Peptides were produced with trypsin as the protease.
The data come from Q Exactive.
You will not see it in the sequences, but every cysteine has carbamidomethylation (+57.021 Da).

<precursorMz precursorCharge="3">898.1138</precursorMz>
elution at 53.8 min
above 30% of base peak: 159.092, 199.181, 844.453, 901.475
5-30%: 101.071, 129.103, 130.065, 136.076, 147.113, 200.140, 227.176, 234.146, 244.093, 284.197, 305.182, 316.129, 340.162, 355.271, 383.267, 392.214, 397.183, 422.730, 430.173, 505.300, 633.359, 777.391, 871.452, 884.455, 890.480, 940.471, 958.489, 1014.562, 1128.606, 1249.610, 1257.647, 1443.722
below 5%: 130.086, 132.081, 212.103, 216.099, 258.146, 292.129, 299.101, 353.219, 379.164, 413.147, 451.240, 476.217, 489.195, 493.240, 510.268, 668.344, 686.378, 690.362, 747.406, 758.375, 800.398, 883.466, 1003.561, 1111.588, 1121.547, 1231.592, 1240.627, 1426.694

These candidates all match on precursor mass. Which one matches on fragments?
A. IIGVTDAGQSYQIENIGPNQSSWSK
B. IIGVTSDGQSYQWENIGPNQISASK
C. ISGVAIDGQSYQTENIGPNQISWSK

Final answer: B, IIGVTSDGQSYQWENIGPNQISASK. Matched b and y fragment ions: 5 for A, 23 for B and 3 for C.

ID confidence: 99%
Fragment assignments: 147.113 = y1+ +K, 234.146 = y2+ +S, 305.182 = y3+ +A, 392.214 = y4+ +S, 505.300 = y5+ +I, 633.359 = y6+ +Q, 747.406 = y7+ +N, 844.453 = y8+ +P, 422.730 = y8++, 901.475 = y9+ +G, 451.240 = y9++, 1014.562 = y10+ +I, 1128.606 = y11+ +N, 1257.647 = y12+ +E, 1443.722 = y13+ +W, 227.176 = b2+ +II, 284.197 = b3+ +G, 383.267 = b4+ +V, 686.378 = b7+ +TSD, 871.452 = b9+ +GQ, 958.489 = b10+ +S, 1121.547 = b11+ +Y, 1249.610 = b12+ +Q, 129.103 = y1-H2O+, 130.086 = y1-NH3+, 883.466 = y9-H2O+, 884.455 = y9-NH3+, 1111.588 = y11-NH3+, 1240.627 = y12-NH3+, 1426.694 = y13-NH3+, 777.391 = y14-H2O++, 940.471 = b10-H2O+, 1231.592 = b12-H2O+, 199.181 = a2+, 355.271 = a4+, 212.103 = int PN, 216.099 = int QS, 244.093 = int EN, 258.146 = int GVT, 292.129 = int YQ, 316.129 = int WE, 340.162 = int PNQ, 379.164 = int QSY, 397.183 = int GPNQ, 430.173 = int WEN, 101.071 = Q immonium, 136.076 = Y immonium, 159.092 = W immonium